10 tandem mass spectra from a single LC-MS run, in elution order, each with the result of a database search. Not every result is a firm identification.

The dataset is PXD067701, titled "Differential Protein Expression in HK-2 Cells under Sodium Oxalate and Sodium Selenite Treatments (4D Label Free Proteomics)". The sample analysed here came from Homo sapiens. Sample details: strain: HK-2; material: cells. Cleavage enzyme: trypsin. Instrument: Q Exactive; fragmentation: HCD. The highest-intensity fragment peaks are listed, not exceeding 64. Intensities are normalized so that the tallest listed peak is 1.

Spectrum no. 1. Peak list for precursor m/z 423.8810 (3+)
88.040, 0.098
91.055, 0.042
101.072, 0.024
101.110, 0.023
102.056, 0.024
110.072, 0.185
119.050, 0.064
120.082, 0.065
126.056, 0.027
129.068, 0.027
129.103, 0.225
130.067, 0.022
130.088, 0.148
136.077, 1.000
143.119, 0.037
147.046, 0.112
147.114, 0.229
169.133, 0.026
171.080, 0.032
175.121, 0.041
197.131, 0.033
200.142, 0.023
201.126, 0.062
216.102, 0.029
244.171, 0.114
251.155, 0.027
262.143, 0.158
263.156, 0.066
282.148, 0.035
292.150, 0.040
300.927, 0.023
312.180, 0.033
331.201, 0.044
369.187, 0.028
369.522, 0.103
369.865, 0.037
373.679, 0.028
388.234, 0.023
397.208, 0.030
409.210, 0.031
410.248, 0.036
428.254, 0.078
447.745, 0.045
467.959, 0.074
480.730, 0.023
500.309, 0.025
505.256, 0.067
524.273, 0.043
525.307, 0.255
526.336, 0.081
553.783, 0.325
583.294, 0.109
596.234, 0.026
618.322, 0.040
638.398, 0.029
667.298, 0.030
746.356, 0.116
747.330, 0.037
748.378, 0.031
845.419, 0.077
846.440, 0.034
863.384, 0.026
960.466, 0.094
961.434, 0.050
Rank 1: YPDRVDYVDK
Reliability: 0.99
Share of listed intensity explained: 53% | Species: Homo sapiens | Measured neutral mass: 1268.621 Da
Peak identities:
ion	m/z
y1	147.114
y2	262.143
y4	524.273
y7^2	447.745
y8^2	505.256
y9^2	553.783
y9^3	369.522
b6	746.356
b6^2	373.679
y1-H2O	129.103
y1-NH3	130.088
internal PDRVD	583.294
immonium D	88.040
immonium K	101.110
immonium Y	136.077

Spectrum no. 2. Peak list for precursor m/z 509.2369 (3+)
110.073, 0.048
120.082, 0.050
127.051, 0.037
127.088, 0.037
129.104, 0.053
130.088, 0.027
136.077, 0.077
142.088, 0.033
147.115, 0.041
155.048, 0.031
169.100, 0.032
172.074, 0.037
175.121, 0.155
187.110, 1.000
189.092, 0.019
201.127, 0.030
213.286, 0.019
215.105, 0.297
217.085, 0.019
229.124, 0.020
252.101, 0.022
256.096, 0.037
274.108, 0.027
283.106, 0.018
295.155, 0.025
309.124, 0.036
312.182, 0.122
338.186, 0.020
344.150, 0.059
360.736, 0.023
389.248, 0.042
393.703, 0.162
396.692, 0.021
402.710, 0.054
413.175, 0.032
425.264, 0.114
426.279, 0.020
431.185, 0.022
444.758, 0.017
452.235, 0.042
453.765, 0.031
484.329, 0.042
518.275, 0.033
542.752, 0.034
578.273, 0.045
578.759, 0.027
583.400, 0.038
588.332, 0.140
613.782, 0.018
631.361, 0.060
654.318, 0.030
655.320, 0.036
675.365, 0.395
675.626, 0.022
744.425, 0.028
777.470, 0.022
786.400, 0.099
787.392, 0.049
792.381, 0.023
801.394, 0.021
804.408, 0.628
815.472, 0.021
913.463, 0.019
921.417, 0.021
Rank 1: GNQAAYEHFETMK
Reliability: 0.90
Share of listed intensity explained: 12% | Species: Homo sapiens | Measured neutral mass: 1524.689 Da
Peak identities:
ion	m/z
y1	147.115
y5	655.320
y6	792.381
y6^2	396.692
y7	921.417
y8^2	542.752
y9^2	578.273
y10^2	613.782
b2	172.074
y1-H2O	129.104
y1-NH3	130.088
b2-NH3	155.048
b3-NH3	283.106
immonium H	110.073
immonium F	120.082
immonium Y	136.077

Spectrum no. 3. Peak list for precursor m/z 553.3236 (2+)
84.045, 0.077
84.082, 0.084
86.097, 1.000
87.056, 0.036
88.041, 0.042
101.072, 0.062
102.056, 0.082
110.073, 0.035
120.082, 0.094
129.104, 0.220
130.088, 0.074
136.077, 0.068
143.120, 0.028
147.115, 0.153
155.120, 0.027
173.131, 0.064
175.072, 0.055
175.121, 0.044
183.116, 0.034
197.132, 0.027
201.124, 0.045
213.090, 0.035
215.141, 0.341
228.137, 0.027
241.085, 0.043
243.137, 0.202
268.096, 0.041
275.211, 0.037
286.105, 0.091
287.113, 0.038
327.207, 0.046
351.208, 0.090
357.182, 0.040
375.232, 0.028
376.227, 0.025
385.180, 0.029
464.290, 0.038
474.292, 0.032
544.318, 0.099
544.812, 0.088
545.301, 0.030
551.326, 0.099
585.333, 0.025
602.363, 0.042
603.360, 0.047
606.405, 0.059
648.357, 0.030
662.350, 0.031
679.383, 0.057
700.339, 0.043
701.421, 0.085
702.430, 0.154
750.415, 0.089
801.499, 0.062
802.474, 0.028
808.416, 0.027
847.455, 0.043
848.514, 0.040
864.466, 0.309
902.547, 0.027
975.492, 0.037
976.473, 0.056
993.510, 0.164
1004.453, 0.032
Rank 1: QEEIAFLKK
Reliability: 0.40
Measured neutral mass: 1104.633 Da
Peak identities:
ion	m/z
y1	147.115
y2	275.211
y5	606.405
y7	848.514
y1-H2O	129.104
y1-NH3	130.088
b2-NH3	241.085
b6-H2O	700.339
a1	101.072
prec-H2O^2	544.318
prec-NH3^2	544.812
immonium E-H2O	84.045
immonium K-NH3	84.082
immonium L/I	86.097
immonium E	102.056
immonium F	120.082

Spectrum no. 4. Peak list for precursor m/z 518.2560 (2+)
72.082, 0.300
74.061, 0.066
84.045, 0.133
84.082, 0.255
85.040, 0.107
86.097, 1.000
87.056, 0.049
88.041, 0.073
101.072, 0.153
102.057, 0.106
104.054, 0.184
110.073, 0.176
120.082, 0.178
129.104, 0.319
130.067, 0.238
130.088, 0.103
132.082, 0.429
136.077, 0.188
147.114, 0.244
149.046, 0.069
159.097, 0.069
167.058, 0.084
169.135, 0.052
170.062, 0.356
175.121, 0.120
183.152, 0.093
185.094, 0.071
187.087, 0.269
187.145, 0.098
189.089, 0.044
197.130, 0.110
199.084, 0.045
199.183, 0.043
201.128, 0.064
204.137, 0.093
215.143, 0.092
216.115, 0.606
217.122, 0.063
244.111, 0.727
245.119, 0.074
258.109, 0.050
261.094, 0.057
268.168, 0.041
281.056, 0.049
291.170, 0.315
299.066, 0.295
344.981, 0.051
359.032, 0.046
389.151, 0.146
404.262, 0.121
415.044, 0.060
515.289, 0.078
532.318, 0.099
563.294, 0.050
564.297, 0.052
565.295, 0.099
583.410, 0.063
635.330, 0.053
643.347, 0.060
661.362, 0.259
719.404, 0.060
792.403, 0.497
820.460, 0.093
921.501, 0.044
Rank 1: GWMEQISGK
Reliability: 0.99
Share of listed intensity explained: 54% | Species: Homo sapiens | Measured neutral mass: 1034.497 Da
Peak identities:
ion	m/z
y1	147.114
y2	204.137
y3	291.170
y4	404.262
y5	532.318
y6	661.362
y7	792.403
b2	244.111
y1-H2O	129.104
y1-NH3	130.088
y5-NH3	515.289
y6-H2O	643.347
a2	216.115
internal IS	201.128
internal ME	261.094
immonium E-H2O	84.045
immonium K-NH3	84.082
immonium L/I	86.097
immonium Q	101.072
immonium E	102.057
immonium M	104.054
immonium W	159.097

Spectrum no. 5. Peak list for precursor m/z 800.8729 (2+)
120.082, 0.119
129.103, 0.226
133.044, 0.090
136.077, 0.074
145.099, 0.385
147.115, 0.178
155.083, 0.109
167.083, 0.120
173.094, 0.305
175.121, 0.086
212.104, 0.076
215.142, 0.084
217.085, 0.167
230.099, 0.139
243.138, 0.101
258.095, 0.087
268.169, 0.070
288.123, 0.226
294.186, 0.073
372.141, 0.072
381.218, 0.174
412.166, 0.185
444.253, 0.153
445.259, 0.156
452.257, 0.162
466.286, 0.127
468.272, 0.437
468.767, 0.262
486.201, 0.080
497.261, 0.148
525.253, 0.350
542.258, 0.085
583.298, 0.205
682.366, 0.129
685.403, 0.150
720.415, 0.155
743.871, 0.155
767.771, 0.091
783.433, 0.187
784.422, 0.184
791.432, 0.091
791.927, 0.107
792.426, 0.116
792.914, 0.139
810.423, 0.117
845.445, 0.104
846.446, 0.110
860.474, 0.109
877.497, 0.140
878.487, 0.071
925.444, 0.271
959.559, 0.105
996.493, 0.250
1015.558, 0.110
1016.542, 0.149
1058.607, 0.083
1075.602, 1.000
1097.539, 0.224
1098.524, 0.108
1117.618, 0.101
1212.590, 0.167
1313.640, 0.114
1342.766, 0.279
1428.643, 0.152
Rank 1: TADTDTADQVMASFK
Reliability: 0.99
Share of listed intensity explained: 35% | Species: Homo sapiens | Measured neutral mass: 1599.731 Da
Peak identities:
ion	m/z
y1	147.115
y2	294.186
y3	381.218
y4	452.257
y5	583.298
y6	682.366
y7	810.423
y8	925.444
y9	996.493
y10	1097.539
y11	1212.590
y12	1313.640
y13	1428.643
b2	173.094
b3	288.123
y1-H2O	129.103
y7-H2O	792.426
b2-H2O	155.083
a2	145.099
immonium F	120.082

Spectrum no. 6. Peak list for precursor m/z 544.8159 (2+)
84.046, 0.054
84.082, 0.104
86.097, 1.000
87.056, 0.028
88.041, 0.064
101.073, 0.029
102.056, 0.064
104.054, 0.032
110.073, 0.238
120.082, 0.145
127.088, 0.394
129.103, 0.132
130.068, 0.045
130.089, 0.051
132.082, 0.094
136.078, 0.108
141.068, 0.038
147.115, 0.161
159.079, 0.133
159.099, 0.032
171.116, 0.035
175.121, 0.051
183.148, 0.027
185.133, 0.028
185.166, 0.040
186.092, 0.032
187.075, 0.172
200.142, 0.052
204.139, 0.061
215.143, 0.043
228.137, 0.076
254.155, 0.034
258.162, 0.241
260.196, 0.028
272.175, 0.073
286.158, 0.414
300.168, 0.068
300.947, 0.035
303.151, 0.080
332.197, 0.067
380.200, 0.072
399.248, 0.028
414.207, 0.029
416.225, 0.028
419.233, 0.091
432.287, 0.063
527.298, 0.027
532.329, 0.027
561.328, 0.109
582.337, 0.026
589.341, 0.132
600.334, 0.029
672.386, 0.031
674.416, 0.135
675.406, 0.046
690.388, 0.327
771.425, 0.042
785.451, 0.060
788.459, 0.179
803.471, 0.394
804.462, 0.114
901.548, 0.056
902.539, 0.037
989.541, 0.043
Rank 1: VWLTGLSGAGK
Reliability: 0.99
Share of listed intensity explained: 51% | Measured neutral mass: 1087.617 Da
Peak identities:
ion	m/z
y1	147.115
y2	204.139
y4	332.197
y5	419.233
y7	589.341
y8	690.388
y9	803.471
b2	286.158
b3	399.248
y1-H2O	129.103
y1-NH3	130.089
a2	258.162
internal TG-H2O	141.068
internal TG	159.079
internal GL	171.116
internal LT	215.143
immonium K-NH3	84.082
immonium L/I	86.097

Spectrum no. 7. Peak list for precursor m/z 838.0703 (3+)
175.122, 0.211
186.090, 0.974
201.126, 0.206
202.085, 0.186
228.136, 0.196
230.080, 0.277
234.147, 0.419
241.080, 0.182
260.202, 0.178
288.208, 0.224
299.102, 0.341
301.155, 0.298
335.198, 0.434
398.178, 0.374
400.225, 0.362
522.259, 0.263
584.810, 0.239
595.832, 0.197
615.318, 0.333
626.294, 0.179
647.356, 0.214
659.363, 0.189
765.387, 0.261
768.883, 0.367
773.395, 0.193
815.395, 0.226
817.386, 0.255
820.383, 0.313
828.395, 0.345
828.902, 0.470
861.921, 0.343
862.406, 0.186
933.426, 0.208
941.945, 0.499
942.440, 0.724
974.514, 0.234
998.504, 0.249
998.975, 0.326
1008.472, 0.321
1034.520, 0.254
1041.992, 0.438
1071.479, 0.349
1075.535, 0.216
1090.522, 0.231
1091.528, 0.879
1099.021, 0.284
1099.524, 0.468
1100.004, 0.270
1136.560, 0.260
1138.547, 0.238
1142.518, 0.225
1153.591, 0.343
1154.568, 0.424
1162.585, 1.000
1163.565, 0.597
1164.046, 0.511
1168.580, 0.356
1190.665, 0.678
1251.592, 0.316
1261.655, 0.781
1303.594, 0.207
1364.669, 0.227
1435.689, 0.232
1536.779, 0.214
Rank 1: GQENSLC[Carbamidomethyl]WTALDKNEGEMITSK isolated at M+1
Reliability: 0.95
Share of listed intensity explained: 34% | Species: Homo sapiens | Measured neutral mass: 2511.189 Da (M+1 peak)
Peak identities:
ion	m/z
y2	234.147
y3	335.198
y7	765.387
y9	1008.472
y10	1136.560
y11	1251.592
y11^2	626.294
y12	1364.669
y13	1435.689
y14	1536.779
y14^2	768.883
y15^2	861.921
y16^2	941.945
y18^2	1041.992
y19^2	1099.021
b2	186.090
y16-NH3^2	933.426
y19-NH3^2	1090.522
y16^2 isotope	942.440
y19^2 isotope	1099.524

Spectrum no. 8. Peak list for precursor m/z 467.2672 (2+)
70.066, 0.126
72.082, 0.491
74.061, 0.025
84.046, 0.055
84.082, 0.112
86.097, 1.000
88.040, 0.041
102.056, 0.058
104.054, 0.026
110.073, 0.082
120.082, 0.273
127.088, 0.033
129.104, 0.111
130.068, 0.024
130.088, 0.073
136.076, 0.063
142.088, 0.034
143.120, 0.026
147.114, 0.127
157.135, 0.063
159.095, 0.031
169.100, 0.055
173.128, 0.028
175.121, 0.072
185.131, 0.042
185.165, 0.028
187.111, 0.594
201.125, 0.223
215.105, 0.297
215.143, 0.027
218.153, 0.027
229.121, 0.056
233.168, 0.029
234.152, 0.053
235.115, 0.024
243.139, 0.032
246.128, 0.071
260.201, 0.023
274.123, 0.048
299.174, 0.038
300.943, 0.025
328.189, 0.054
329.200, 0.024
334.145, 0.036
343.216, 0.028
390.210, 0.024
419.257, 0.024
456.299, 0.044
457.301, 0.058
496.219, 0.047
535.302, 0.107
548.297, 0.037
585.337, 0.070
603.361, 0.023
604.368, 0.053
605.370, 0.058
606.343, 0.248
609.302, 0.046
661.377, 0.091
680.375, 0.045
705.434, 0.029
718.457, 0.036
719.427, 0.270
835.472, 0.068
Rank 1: DVLANVFR
Reliability: 0.90
Share of listed intensity explained: 58% | Species: Homo sapiens | Measured neutral mass: 932.520 Da
Peak identities:
ion	m/z
y1	175.121
y4	535.302
y5	606.343
y6	719.427
b2	215.105
b3	328.189
a1	88.040
a2	187.111
internal LA-CO	157.135
internal LA	185.131
internal LAN	299.174
immonium V	72.082
immonium L/I	86.097
immonium F	120.082

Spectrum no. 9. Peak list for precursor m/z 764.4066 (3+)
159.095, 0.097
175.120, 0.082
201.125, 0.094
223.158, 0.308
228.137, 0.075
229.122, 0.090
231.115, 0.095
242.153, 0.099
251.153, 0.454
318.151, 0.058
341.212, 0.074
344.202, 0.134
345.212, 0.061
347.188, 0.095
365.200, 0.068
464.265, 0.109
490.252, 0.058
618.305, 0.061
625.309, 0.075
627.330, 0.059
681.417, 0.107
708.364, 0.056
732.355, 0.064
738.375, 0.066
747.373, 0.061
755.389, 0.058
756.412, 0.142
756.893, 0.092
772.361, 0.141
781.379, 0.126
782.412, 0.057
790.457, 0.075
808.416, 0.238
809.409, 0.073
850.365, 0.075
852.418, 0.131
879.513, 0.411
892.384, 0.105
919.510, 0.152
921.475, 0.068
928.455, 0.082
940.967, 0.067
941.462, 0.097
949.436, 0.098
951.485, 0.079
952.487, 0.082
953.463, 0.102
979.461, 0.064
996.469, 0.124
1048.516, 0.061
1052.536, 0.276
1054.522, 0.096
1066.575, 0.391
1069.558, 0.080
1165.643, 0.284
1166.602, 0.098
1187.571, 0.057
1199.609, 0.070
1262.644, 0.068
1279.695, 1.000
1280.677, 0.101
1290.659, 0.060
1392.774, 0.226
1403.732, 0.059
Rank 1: LQVELDNVTGLLSQSDSKSSK[Carbamyl]
Reliability: 0.40
Measured neutral mass: 2290.198 Da
Peak identities:
ion	m/z
y7	781.379
y9	996.469
b2	242.153
b3	341.212
b10	1069.558
y9-NH3	979.461
y12-NH3	1262.644
b10-NH3	1052.536
b11-NH3	1165.643

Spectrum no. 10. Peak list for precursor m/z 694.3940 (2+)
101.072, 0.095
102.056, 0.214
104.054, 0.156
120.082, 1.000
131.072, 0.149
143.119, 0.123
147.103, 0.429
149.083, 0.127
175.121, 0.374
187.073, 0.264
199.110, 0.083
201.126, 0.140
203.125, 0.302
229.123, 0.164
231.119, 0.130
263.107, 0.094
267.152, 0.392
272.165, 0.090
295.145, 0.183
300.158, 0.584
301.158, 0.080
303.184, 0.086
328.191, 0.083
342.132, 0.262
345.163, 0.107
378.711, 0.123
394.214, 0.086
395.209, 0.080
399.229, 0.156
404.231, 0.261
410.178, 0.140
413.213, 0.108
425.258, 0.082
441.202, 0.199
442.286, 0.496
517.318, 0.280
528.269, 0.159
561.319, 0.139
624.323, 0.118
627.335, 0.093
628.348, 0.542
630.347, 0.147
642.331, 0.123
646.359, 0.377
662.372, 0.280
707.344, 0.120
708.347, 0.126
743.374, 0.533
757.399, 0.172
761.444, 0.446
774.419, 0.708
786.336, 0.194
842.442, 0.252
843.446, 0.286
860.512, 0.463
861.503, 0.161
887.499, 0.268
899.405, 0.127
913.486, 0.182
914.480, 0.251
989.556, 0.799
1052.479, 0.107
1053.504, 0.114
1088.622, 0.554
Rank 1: DAIVEVVTC[Carbamidomethyl]LLR
Reliability: 0.99
Share of listed intensity explained: 30% | Species: Homo sapiens | Measured neutral mass: 1386.773 Da
Peak identities:
ion	m/z
y1	175.121
y4	561.319
y5	662.372
y6	761.444
y7	860.512
y8	989.556
y9	1088.622
b2	187.073
b3	300.158
b4	399.229
b5	528.269
b6	627.335
a3	272.165
internal VEV	328.191
immonium E	102.056